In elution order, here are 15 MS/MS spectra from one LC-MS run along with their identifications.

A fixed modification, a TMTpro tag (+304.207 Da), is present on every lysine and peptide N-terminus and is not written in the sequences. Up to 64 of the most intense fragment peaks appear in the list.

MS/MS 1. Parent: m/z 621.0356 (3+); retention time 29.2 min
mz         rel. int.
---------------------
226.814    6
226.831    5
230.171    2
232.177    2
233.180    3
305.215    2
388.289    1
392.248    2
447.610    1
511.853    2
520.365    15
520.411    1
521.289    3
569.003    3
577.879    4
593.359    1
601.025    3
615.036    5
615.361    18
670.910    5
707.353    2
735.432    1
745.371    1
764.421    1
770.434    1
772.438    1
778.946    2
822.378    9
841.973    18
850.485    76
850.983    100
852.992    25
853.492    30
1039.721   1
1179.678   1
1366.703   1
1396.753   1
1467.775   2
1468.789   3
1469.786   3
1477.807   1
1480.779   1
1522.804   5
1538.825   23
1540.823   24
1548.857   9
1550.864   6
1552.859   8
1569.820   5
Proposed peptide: SEGEDKKR, fairly confident, 90%
Ions assigned:
prec-17^3 615.361
y3^2 520.365
b5 822.378
y6^2 670.910
prec-18^3 615.036
y4^2 577.879
b2 521.289
b4 707.353
y3-17^2 511.853
tag ion 305.215
b1 392.248
y3 1039.721
y7^2 735.432
y6^3 447.610

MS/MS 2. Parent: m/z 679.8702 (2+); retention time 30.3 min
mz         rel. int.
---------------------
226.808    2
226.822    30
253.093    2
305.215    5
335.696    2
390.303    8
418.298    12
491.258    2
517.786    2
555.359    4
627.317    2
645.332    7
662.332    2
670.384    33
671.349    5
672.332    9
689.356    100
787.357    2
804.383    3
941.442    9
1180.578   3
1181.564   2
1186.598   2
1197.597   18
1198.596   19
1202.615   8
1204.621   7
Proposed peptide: IHDPTTTNR, confident, 99%
Ions assigned:
y6 689.356
b3 670.384
b1 418.298
y8 941.442
y6-17 672.332
a1 390.303
tag ion 305.215
b2 555.359
y7 804.383
internal-HD 253.093
y7-17 787.357
y4 491.258

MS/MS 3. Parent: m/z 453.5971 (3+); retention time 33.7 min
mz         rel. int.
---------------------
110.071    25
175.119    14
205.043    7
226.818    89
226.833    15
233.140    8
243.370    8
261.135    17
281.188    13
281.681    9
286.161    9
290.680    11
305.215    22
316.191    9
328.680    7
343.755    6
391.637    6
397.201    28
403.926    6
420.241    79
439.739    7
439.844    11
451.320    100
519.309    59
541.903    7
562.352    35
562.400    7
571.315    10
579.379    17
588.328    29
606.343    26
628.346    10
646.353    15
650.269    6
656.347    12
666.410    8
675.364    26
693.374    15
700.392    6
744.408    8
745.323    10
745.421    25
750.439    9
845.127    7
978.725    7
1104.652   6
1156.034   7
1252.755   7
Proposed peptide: DVSSSQK, confident, 99%
Ions assigned:
y1 451.320
b1 420.241
b2 519.309
y2-17 562.352
b3-18 588.328
b4-18 675.364
b3 606.343
tag ion 305.215
y2 579.379
b4 693.374
y2-17^2 281.681
y3 666.410

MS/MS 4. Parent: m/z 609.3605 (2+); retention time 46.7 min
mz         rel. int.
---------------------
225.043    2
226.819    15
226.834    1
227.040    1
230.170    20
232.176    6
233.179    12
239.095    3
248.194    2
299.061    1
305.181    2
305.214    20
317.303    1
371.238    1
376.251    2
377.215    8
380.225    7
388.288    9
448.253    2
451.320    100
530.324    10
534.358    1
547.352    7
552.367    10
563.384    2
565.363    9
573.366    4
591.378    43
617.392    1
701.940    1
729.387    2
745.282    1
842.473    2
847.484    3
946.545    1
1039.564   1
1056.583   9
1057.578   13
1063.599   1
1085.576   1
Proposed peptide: AIGATEVPR, fairly confident, 90%
Ions assigned:
tag ion 305.214
b6 847.484
b1 376.251
y7 729.387
y8 842.473
y3 371.238
b7 946.545
b4 617.392

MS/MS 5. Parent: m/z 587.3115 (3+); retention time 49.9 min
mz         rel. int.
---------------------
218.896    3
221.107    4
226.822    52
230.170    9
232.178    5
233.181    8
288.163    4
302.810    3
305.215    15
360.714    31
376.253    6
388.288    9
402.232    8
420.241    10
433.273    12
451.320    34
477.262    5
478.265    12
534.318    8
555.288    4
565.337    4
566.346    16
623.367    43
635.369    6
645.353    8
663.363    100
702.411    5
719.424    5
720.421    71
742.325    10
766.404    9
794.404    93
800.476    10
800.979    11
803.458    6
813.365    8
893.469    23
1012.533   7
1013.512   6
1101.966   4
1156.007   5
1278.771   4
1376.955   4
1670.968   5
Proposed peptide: AGTEMVM[Oxidation]PGDK, confident, 99%
Ions assigned:
b4 663.363
b5 794.404
y4 720.421
y3 623.367
y1 451.320
y4^2 360.714
b6 893.469
y2 566.346
tag ion 305.215
b2 433.273
a5 766.404
b4-18 645.353
b3 534.318
b1 376.253
a4 635.369
y5-64 803.458
y4-18 702.411

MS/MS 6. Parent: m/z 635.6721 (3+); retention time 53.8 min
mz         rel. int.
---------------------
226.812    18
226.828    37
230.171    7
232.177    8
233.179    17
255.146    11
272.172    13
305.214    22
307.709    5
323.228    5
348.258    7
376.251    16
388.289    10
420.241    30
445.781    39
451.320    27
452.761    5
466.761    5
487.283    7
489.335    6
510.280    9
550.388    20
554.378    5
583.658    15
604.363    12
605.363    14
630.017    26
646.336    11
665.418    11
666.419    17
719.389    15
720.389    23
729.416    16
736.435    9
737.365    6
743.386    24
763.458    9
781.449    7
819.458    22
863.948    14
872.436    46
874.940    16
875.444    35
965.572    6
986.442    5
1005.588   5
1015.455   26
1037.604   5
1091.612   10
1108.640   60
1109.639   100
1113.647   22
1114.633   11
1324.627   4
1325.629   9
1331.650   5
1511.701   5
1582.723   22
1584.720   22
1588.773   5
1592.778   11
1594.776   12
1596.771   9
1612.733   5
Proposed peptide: DSETYDWKPR, fairly confident, 90%
Ions assigned:
y4^2 445.781
b1 420.241
b6 1015.455
y9^2 743.386
tag ion 305.214
y2 272.172
y2-17 255.146
b4 737.365
y5 1005.588

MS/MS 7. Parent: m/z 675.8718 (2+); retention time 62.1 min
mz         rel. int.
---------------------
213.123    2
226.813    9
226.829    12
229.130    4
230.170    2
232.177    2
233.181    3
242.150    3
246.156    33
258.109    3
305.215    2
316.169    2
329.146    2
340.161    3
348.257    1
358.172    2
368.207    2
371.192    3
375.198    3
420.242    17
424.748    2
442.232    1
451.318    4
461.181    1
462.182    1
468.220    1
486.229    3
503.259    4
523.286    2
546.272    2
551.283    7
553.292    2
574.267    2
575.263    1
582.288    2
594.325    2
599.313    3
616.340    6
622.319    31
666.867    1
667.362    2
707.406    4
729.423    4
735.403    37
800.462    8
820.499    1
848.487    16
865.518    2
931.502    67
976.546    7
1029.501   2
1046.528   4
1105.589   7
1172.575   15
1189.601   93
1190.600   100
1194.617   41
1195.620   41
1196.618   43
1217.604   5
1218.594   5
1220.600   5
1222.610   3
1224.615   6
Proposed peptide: DMAILQEAR, confident, 99%
Ions assigned:
y8 931.502
b4 735.403
y2 246.156
b3 622.319
b1 420.242
b5 848.487
y7 800.462
b2 551.283
b7 1105.589
b6 976.546
y5 616.340
y6 729.423
y2-17 229.130
a4 707.406
y4 503.259
y5-17 599.313
internal-LQE 371.192
y3 375.198
y4-17 486.229
internal-QEA 329.146
prec-17^2 667.362
tag ion 305.215
a2 523.286
internal-MAI 316.169
a3 594.325
y3-17 358.172
prec-18^2 666.867
internal-LQEA 442.232

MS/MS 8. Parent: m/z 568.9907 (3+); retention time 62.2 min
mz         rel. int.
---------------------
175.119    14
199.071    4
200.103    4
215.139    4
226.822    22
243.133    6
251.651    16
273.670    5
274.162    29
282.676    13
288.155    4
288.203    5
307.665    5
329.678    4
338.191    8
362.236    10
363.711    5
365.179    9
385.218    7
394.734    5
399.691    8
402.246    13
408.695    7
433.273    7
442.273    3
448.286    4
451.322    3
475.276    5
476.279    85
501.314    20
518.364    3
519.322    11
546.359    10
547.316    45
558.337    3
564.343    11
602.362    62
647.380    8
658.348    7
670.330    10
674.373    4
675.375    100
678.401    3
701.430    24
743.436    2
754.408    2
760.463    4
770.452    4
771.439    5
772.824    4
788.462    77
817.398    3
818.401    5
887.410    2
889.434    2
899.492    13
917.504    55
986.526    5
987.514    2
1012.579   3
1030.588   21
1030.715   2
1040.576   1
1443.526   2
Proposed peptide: GNAQLESVTVNLR, confident, 99%
Ions assigned:
b4 675.375
b2 476.279
b5 788.462
y5 602.362
b6 917.504
b3 547.316
y6 701.430
y9 1030.588
y4 501.314
y1 175.119
y3 402.246
b6-18 899.492
a3 519.322
b1 362.236
a4 647.380
b4-17 658.348
y3-17 385.218
internal-LE 243.133
b7-18 986.526
y2 288.203
y7^2 394.734
b5-17 771.439
internal-SVT 288.155
a2 448.286
internal-AQ 200.103
b5-18 770.452
internal-LE-28 215.139
a5 760.463
y9-18 1012.579
b7-17 987.514

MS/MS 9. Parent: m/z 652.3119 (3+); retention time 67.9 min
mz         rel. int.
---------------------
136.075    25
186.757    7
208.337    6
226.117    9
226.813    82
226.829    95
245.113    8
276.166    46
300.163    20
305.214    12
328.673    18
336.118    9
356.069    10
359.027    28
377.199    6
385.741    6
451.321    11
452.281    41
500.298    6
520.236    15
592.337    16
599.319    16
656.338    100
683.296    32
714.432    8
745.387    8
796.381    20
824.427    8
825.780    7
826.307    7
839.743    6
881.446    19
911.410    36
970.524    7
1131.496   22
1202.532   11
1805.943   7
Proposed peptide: FM[Oxidation]GPAGYDLYEDTR, confident, 99%
Ions assigned:
b3 656.338
y2 276.166
b1 452.281
y7 911.410
y5 683.296
immonium Y 136.075
y9 1131.496
y6 796.381
b6 881.446
b3-64 592.337
b2 599.319
y4 520.236
tag ion 305.214
y10 1202.532
internal-GYD 336.118
internal-GPA 226.117
b5 824.427

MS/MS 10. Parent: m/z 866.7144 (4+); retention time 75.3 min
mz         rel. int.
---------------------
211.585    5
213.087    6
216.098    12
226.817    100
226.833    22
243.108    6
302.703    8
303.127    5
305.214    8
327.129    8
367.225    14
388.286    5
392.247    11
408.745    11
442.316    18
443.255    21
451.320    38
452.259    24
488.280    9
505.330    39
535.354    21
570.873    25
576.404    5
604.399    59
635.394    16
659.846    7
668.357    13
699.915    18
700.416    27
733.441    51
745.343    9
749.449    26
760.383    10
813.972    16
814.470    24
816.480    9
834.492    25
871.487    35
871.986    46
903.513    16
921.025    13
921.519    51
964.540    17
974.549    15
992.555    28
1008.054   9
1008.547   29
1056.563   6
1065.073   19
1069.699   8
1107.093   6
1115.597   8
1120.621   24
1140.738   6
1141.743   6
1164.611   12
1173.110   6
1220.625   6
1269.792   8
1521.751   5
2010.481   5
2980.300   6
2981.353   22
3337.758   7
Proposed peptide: SLVETSAQNTNSSVDEVEEAWKK, confident, 99%
Ions assigned:
b3 604.399
b4 733.441
b6 921.519
y9^2 13C 871.986
b2 505.330
y1 451.320
y9^2 871.487
b7 992.555
y6^2 13C 700.416
y7^2 749.449
y4^2 570.873
b5 834.492
y8^2 13C 814.470
b8 1120.621
y3^2 535.354
y13^2 1065.073
y6^2 699.915
y2^2 442.316
y11^2 964.540
y5^2 635.394
y8^2 813.972
b6-18 903.513
b7-18 974.549
y10^2 921.025
internal-NT 216.098
b1 392.247
y12^2 1008.054
b5-18 816.480
y14^2 1115.597
tag ion 305.214
y5 1269.792
y3 1069.699
y4 13C 1141.743
y13-17^2 1056.563
y4 1140.738
internal-QN 243.108
y14-17^2 1107.093
a3 576.404

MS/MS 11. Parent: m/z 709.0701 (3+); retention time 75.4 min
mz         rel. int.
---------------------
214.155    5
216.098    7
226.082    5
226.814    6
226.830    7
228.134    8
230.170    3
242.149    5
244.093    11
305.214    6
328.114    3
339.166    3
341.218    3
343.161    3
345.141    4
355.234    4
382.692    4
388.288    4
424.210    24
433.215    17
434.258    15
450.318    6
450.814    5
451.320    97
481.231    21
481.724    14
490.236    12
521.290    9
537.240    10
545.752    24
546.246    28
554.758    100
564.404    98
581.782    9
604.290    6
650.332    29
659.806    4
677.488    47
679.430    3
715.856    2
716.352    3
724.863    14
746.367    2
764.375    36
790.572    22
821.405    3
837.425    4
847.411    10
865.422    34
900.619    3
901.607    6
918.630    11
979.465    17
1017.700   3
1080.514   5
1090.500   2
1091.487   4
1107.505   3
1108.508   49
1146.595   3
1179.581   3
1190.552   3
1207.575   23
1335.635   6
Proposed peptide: ESENTNEVQLLLK, confident, 99%
Ions assigned:
y2 564.404
y1 451.320
b7 1108.508
y3 677.488
b4 764.375
b5 865.422
b3 650.332
b8 1207.575
y4 790.572
b6 979.465
b1 434.258
y5 918.630
internal-EN 244.093
b5-18 847.411
b2 521.290
internal-VQ 228.134
internal-NT 216.098
tag ion 305.214
b9 1335.635
y5-17 901.607
internal-QL 242.149
a7 1080.514
internal-QL-28 214.155
internal-EN-18 226.082
a5 837.425
internal-ENT 345.141
internal-QLL 355.234
b7-17 1091.487
internal-NEV 343.161
internal-VQL 341.218
a8 1179.581
y6 1017.700
b8-17 1190.552
b7-18 1090.500
b4-18 746.367

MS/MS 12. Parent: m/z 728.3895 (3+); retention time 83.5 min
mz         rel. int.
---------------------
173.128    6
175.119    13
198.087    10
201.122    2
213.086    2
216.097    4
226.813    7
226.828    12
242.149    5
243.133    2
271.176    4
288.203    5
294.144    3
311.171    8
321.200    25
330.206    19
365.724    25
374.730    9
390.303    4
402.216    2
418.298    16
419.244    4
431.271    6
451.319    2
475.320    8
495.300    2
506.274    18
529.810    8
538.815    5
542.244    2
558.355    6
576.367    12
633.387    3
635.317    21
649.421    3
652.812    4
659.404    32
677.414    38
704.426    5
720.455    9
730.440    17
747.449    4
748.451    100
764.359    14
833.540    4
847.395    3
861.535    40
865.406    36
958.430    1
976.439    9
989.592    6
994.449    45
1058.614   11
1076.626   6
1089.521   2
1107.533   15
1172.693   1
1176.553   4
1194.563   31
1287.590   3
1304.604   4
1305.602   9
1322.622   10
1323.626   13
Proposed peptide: IGTTAIQSIETEESMIR, confident, 99%
Ions assigned:
b5 748.451
y8 994.449
b6 861.535
b4 677.414
y7 865.406
b4-18 659.404
y10 1194.563
y5 635.317
y4 506.274
b5-18 730.440
b1 418.298
y9 1107.533
y6 764.359
y11 13C 1323.626
y1 175.119
b3 576.367
b8-18 1058.614
y11 1322.622
internal-QS-18 198.087
y11-17 1305.602
y8-18 976.439
a5 720.455
b2 475.320
b3-18 558.355
b8 1076.626
b7 989.592
internal-SI-28 173.128
y2 288.203
internal-IQ 242.149
y3 419.244
internal-QS 216.097
a6 833.540
y11-18 1304.604
y2-17 271.176
a1 390.303
y10-18 1176.553
y11-18^2 652.812
a4 649.421
y7-18 847.395
internal-SI 201.122
internal-IE 243.133
y3-17 402.216
y9-18 1089.521
b9-17 1172.693

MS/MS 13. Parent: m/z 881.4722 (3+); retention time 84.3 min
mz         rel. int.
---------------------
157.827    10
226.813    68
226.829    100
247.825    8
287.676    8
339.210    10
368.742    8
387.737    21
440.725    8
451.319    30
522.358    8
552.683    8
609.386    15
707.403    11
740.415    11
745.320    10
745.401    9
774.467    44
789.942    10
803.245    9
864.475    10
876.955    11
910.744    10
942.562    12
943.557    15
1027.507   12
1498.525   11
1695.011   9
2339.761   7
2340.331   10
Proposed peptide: M[Oxidation]GEEIFVAEQFVPAPPEK, fairly confident, 90%
Ions assigned:
y4 774.467
y1 451.319
y4^2 387.737
y6 942.562
b6 1027.507
y3^2 339.210

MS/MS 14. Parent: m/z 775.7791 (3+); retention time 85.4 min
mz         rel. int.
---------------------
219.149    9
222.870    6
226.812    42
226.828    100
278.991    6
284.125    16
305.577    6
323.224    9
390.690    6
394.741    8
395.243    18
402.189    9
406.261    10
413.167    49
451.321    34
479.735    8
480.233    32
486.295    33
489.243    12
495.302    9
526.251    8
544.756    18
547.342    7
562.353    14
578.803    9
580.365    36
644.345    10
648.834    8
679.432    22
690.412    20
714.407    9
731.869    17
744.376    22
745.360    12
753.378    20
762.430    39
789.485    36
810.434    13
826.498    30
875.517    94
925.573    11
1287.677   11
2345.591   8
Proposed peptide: IESQLPADELVFVEK, confident, 99%
Ions assigned:
b5 875.517
internal-PADE 413.167
b4 762.430
y2 580.365
y1 451.321
y4 826.498
y3 679.432
internal-PAD 284.125
y2-18 562.353
b9 1287.677
y5 925.573
internal-PADEL 526.251
b2 547.342

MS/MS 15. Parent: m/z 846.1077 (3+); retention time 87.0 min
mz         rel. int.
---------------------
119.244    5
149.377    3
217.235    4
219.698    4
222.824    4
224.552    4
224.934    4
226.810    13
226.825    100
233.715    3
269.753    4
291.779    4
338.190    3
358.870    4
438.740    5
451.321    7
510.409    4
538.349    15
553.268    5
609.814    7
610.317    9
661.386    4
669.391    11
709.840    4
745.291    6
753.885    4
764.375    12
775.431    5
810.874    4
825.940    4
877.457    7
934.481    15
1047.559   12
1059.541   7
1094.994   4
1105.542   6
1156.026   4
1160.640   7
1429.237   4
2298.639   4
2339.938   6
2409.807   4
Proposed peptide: NDTEIGLLTESFNEMSK, confident, 99%
Ions assigned:
b6 934.481
y2 538.349
b4 764.375
b7 1047.559
y3 669.391
y6 1059.541
y1 451.321
b5 877.457
b8 1160.640

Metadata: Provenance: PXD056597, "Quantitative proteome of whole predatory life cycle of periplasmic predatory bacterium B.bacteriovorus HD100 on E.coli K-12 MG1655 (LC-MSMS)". Sample origin: Bdellovibrio bacteriovorus HD100. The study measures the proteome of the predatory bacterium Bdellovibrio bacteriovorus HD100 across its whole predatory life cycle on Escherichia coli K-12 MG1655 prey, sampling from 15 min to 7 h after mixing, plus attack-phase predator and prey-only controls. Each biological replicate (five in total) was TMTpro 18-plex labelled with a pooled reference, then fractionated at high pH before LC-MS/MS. The sample: strain: HD100 and K-12 MG1655; material: cell pellet; genotype: wild type; medium: Ca/HEPES buffer. Protease used: trypsin. Instrument: Orbitrap Fusion Lumos.